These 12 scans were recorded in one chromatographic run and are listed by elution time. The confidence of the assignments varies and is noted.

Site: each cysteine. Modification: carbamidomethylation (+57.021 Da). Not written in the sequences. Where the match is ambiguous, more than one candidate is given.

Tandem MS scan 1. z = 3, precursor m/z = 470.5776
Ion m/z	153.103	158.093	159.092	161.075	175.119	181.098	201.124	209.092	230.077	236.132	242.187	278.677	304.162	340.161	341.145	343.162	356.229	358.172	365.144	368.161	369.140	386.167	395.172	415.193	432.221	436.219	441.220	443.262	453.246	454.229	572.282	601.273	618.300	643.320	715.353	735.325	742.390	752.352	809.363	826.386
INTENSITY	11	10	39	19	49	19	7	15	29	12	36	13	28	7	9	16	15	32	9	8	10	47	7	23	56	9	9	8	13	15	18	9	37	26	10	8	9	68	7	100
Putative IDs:
#1 LKNDIQ(-17.03)PWQER (confidence 0.50)
#2 LKN(-17.03)DIQPWQER (confidence 0.20)
Same sequence; the site is what is uncertain.
Labelled peaks, taking the likeliest candidate:
- 175.12: y1
- 304.16: y2
- 432.22: y3
- 618.30: y4
- 715.35: y5
- 826.39: y6
- 242.19: b2
- 356.23: b3
- 236.13: b4^2+
- 158.09: y1-17
- 415.19: y3-17
- 601.27: y4-17
- 809.36: y6-17
- 453.25: b4-18
- 454.23: b4-17
- 181.10: Q(-17.03)P-28 internal
- 209.09: Q(-17.03)P internal
- 230.08: ND internal
- 343.16: NDI internal
- 358.17: KND internal
- 395.17: Q(-17.03)PW internal
- 159.09: Imm-W

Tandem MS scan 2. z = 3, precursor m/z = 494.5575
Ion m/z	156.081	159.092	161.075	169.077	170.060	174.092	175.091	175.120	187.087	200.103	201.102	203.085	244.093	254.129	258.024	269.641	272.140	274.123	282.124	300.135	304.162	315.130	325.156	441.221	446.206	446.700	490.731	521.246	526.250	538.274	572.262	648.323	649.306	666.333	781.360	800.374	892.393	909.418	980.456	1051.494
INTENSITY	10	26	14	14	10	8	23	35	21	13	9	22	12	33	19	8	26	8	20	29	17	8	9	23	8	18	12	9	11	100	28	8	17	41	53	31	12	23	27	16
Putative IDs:
#1 (+42.01)-AWMAAQDQPHER (confidence 0.85)
Mods: acetylation on the N-terminus | Calculated mass: 1480.6517 Da | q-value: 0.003 | Residues whose order the peaks leave open: A1-W2
Labelled peaks:
- 175.12: y1
- 304.16: y2
- 441.22: y3
- 538.27: y4
- 269.64: y4^2+
- 666.33: y5
- 781.36: y6
- 909.42: y7
- 980.46: y8
- 490.73: y8^2+
- 1051.49: y9
- 526.25: y9^2+
- 300.14: b2
- 521.25: y4-17
- 648.32: y5-18
- 649.31: y5-17
- 325.16: y5-17^2+
- 892.39: y7-17
- 446.21: y7-18^2+
- 446.70: y7-17^2+
- 282.12: b2-18
- 272.14: a2
- 175.09: MA-28 internal
- 200.10: AQ internal
- 203.09: MA internal
- 244.09: QD internal
- 274.12: MAA internal
- 315.13: AQD internal
- 159.09: Imm-W

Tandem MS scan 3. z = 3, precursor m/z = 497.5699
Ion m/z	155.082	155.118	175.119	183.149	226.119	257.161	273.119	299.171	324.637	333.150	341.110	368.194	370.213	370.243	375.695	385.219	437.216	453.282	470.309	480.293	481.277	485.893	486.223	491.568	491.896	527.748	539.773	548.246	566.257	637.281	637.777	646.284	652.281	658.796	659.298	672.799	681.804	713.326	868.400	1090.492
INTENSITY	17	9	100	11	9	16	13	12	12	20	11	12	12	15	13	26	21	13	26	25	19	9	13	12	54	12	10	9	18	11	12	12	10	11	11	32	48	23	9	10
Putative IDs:
#1 KAQLGEIFEFDR + a calcium ion in place of two protons (+37.947 Da) (site open) (confidence 0.85)
Labelled peaks:
- 175.12: y1
- 437.22: y3
- 566.26: y4
- 713.33: y5
- 646.28: y10^2+
- 681.80: y11^2+
- 333.15: b6^2+
- 527.75: b9^2+
- 658.80: b11^2+
- 273.12: y2-17
- 548.25: y4-18
- 637.28: y10-18^2+
- 637.78: y10-17^2+
- 672.80: y11-18^2+
- 480.29: b5-18
- 481.28: b5-17
- 324.64: b6-17^2+
- 491.57: parent-18^3+
- 491.90: parent-17^3+
- 299.17: QLG internal
- 659.30: b11^2+ 13C

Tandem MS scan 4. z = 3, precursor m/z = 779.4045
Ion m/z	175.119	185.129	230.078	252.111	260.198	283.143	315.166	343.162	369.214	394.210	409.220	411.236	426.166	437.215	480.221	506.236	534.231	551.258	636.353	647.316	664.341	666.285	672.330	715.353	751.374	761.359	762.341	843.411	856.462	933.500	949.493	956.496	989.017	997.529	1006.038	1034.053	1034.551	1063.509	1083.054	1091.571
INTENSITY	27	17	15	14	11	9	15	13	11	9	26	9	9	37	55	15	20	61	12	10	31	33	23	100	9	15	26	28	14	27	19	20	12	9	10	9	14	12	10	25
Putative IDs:
#1 GPNGLDLNKLKN(+0.98)DIQPWQER (confidence 0.35)
#2 GPNGLDLN(+0.98)KLKNDIQPWQER (confidence 0.35)
Same sequence; the site is what is uncertain.
Labelled peaks, taking the likeliest candidate:
- 175.12: y1
- 715.35: y5
- 843.41: y6
- 956.50: y7
- 949.49: y15^2+
- 1006.04: y16^2+
- 1034.55: y17^2+
- 1091.57: y18^2+
- 997.53: y16-17^2+
- 1083.05: y18-17^2+
- 343.16: DLN internal

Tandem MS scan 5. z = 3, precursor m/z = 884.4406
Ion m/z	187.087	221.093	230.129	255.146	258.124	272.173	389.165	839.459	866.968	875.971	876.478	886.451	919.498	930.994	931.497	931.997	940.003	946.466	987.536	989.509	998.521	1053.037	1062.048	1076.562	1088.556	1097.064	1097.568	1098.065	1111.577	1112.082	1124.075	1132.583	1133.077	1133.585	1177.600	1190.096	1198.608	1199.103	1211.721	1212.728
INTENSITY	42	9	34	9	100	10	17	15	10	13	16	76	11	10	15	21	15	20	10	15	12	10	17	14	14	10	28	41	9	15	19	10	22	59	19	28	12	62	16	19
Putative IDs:
#1 AWM(+15.99)AAQDQP(+15.99)HERLVFPEEVLPR (confidence 0.20)
#2 AWM(+15.99)AAQDQPH(+15.99)ERLVFPEEVLPR (confidence 0.15)
Same sequence; the site is what is uncertain.
Labelled peaks, taking the likeliest candidate:
- 272.17: y2
- 839.46: y7
- 931.50: y15^2+
- 1053.04: y17^2+
- 1088.56: y18^2+
- 1124.08: y19^2+
- 258.12: b2
- 255.15: y2-17
- 230.13: a2
- 932.00: y15^2+ 13C

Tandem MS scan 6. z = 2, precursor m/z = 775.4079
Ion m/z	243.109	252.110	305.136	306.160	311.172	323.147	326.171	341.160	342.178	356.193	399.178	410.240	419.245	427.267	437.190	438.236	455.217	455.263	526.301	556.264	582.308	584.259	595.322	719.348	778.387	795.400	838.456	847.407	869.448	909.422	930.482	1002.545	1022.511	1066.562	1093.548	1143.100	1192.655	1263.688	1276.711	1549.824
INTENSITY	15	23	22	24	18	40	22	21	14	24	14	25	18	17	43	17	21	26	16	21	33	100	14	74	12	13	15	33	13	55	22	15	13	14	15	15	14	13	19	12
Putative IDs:
#1 ASAQGPTGLGKYLMR (confidence 0.50)
Labelled peaks:
- 306.16: y2
- 419.25: y3
- 582.31: y4
- 1192.66: y11
- 1549.82: parent

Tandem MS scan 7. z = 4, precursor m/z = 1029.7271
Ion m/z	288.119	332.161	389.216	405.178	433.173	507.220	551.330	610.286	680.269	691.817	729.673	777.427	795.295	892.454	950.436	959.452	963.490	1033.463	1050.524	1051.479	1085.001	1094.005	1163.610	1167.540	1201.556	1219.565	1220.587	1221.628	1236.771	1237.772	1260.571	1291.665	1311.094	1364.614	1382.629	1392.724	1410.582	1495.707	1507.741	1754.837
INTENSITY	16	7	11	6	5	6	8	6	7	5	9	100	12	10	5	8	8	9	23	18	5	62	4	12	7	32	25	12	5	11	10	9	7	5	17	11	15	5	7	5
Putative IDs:
#1 FLGPFSEGDTPAYLTGEFPGDYGW(+3.99)DTAGLSADPETFKR (confidence 0.85)
Mods: oxidation to kynurenine on W24 | Calculated mass: 4114.8749 Da | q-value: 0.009 | Residues whose order the peaks leave open: F1-D9, P11-A12, G16-E17, P19-D21, G23-W24, A27-G28, P33-E34, T35-R38
Labelled peaks:
- 551.33: y4
- 777.43: y6
- 389.22: y6^2+
- 892.45: y7
- 963.49: y8
- 1050.52: y9
- 1163.61: y10
- 1291.67: y12
- 1392.72: y13
- 1507.74: y14
- 1754.84: y16
- 959.45: y17^2+
- 1094.01: y20^2+
- 729.67: y20^3+
- 1167.54: y21^2+
- 1260.57: y23^2+
- 1311.09: y24^2+
- 950.44: b9
- 1051.48: b10
- 1219.57: b12
- 1382.63: b13
- 1495.71: b14
- 1085.00: y20-18^2+
- 1033.46: b10-18
- 1201.56: b12-18
- 1364.61: b13-18
- 288.12: TGE internal
- 332.16: PFS internal
- 433.17: PGDY internal
- 680.27: PGDYGW(+3.99) internal

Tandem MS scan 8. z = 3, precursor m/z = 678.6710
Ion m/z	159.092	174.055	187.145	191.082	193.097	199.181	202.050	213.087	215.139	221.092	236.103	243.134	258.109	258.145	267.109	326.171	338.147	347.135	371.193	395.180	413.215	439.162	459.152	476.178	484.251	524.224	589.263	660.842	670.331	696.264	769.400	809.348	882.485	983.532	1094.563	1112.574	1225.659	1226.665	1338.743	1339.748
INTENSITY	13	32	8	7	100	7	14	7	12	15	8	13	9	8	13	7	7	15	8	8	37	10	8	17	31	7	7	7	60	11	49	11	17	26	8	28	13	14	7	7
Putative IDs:
#1 GYW(+31.99)QELIETLVWAHEK (confidence 0.90)
Mods: dioxidation on W3 | Calculated mass: 2032.9894 Da | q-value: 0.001 | Residues whose order the peaks leave open: G1-Y2, Q4-E5, H14-K16
Labelled peaks:
- 413.22: y3
- 484.25: y4
- 670.33: y5
- 769.40: y6
- 882.49: y7
- 983.53: y8
- 1112.57: y9
- 1225.66: y10
- 1338.74: y11
- 221.09: b2
- 439.16: b3
- 696.26: b5
- 809.35: b6
- 258.15: y2-18
- 1094.56: y9-18
- 193.10: a2
- 187.15: TL-28 internal
- 215.14: TL internal
- 243.13: EL internal
- 258.11: QE internal
- 267.11: HE internal
- 338.15: AHE internal
- 347.14: W(+31.99)Q internal
- 371.19: QEL internal
- 476.18: W(+31.99)QE internal
- 524.22: WAHE internal
- 589.26: W(+31.99)QEL internal
- 159.09: Imm-W
- 1226.67: y10 13C
- 1339.75: y11 13C

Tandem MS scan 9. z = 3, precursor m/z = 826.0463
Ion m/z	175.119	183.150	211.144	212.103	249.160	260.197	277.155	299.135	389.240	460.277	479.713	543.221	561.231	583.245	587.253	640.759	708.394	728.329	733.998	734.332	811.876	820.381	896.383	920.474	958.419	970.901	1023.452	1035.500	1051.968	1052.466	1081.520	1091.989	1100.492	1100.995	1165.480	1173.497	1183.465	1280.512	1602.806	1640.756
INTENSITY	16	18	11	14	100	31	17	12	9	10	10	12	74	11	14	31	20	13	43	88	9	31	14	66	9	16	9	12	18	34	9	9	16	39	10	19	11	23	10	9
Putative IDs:
#1 LYPGGSFDPLGLADDPDTFAELK and a calcium ion in place of two protons (+37.947 Da), position not fixed by the fragments (confidence 0.40)
Labelled peaks:
- 260.20: y2
- 389.24: y3
- 460.28: y4
- 708.39: y6
- 920.47: y8
- 1035.50: y9
- 820.38: y15^2+
- 1023.45: y19^2+
- 1051.97: y20^2+
- 1100.49: y21^2+
- 734.00: y21^3+
- 277.16: b2
- 811.88: y15-17^2+
- 1091.99: y21-17^2+
- 249.16: a2
- 183.15: PL-28 internal
- 211.14: PL internal
- 212.10: PGG internal
- 299.14: PGGS internal
- 561.23: PGGSFD internal
- 734.33: y21^3+ 13C
- 1052.47: y20^2+ 13C
- 1101.00: y21^2+ 13C

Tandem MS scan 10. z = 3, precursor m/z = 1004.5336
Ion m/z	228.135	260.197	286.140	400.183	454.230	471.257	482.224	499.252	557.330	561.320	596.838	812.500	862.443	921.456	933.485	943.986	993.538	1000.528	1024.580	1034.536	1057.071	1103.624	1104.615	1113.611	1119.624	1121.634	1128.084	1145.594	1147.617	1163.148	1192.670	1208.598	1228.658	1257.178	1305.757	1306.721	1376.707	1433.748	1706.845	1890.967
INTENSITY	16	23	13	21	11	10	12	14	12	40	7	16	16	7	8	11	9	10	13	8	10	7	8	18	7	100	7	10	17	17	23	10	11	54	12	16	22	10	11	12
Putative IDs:
#1 GDLNVGMVLILPEGFELAPPDRVPAEIK plus a sodium ion in place of a proton (+21.982 Da), site not determined (confidence 0.90)
Labelled peaks:
- 260.20: y2
- 557.33: y5
- 812.50: y7
- 1024.58: y9
- 1121.63: y10
- 561.32: y10^2+
- 1192.67: y11
- 596.84: y11^2+
- 1305.76: y12
- 943.99: y17^2+
- 1000.53: y18^2+
- 1057.07: y19^2+
- 1113.61: y20^2+
- 1163.15: y21^2+
- 1228.66: y22^2+
- 1257.18: y23^2+
- 1306.72: y24^2+
- 286.14: b3
- 400.18: b4
- 499.25: b5
- 1706.85: b16
- 1890.97: b18
- 1376.71: b26^2+
- 1103.62: y10-18
- 1104.62: y10-17
- 482.22: b5-17
- 471.26: a5
- 228.14: LN internal

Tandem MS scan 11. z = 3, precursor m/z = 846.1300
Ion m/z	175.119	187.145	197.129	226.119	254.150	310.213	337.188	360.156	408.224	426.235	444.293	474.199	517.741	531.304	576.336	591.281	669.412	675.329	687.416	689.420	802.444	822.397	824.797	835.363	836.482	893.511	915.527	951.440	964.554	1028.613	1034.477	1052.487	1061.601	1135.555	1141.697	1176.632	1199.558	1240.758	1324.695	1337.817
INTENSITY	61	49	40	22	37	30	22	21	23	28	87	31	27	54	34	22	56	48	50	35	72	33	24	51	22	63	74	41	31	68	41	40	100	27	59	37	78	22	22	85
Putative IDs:
#1 (+26.02)-RM(+15.99)PTFFETFPVLLLDKDGIVR (confidence 0.75)
Labelled peaks:
- 175.12: y1
- 444.29: y4
- 687.42: y6
- 802.44: y7
- 915.53: y8
- 1028.61: y9
- 1141.70: y10
- 1240.76: y11
- 1337.82: y12
- 669.41: y12^2+
- 675.33: b5
- 822.40: b6
- 951.44: b7
- 1052.49: b8
- 1199.56: b9
- 1034.48: b8-18
- 517.74: b8-18^2+
- 1135.56: b9-64
- 591.28: b9-18^2+
- 824.80: parent-64^3+
- 197.13: PV internal
- 310.21: PVL internal

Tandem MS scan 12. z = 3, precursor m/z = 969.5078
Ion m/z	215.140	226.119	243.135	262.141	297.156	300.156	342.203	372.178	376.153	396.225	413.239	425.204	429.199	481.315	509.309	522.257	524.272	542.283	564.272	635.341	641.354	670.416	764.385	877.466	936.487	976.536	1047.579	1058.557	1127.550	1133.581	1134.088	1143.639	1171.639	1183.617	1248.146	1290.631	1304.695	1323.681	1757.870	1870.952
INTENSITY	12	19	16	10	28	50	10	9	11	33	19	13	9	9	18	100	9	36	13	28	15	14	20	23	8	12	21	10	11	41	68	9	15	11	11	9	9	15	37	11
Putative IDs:
#1 AVEIEVPQAVLPDTVFEAVIELPYDK plus a sodium ion in place of a proton (+21.982 Da), site not determined (confidence 0.90)
Labelled peaks:
- 262.14: y2
- 425.20: y3
- 522.26: y4
- 635.34: y5
- 764.39: y6
- 877.47: y7
- 976.54: y8
- 1047.58: y9
- 1323.68: y11
- 1757.87: y15
- 1870.95: y16
- 1133.58: y20^2+
- 300.16: b3
- 413.24: b4
- 542.28: b5
- 641.35: b6
- 524.27: b5-18
- 215.14: EI-28 internal
- 226.12: PQ internal
- 243.14: EI internal
- 297.16: PQA internal
- 342.20: VEI internal
- 372.18: EIE internal
- 376.15: PYD internal
- 396.23: VPQA internal
- 509.31: PQAVL internal
- 1134.09: y20^2+ 13C

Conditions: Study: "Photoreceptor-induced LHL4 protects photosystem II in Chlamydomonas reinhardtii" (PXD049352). The biological material was derived from Chlamydomonas reinhardtii. The study examines how the LHC-like protein LHL4, induced by UV-B and blue light photoreceptor signalling in Chlamydomonas reinhardtii, protects photosystem II under light stress. Crosslinking mass spectrometry was applied to LHL4-containing blue native gel bands from thylakoids to map its interaction with monomeric photosystem II core complexes. Digestion: trypsin. Tandem mass spectra were obtained on Orbitrap Exploris 480.